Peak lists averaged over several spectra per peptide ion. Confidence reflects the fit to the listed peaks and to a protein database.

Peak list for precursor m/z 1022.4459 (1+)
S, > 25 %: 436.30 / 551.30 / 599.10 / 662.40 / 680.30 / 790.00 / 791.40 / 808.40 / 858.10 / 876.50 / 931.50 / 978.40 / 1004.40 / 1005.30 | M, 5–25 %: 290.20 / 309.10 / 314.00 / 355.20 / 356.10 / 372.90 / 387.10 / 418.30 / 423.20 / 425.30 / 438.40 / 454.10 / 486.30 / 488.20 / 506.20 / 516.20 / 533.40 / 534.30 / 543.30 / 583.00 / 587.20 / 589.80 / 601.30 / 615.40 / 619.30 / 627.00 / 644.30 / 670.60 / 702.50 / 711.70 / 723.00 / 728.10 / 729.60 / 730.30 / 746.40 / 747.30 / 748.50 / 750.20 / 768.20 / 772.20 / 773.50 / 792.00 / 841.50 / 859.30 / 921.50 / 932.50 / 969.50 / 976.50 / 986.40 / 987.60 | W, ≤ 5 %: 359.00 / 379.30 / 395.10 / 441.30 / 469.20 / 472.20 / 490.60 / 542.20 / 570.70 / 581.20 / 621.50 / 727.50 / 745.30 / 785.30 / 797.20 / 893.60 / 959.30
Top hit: TLQEDC(+57.02)EK (0.99)
Modifications: carbamidomethylation on C6
Calculated monoisotopic mass: 1021.4386 Da
Backbone bonds with an ion: 7 of 7
Order taken from the database: none
Peak annotations: 436.30: y3, 551.30: y4, 662.40: y5-H2O, 680.30: y5, 747.30: b6, 791.40: y6-NH3, 808.40: y6, 876.50: b7, 921.50: y7, 1004.40: precursor-H2O

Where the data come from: The origin of the sample is Escherichia coli. Fragmentation technique: CID. Fragment m/z values are accurate only to about 0.5.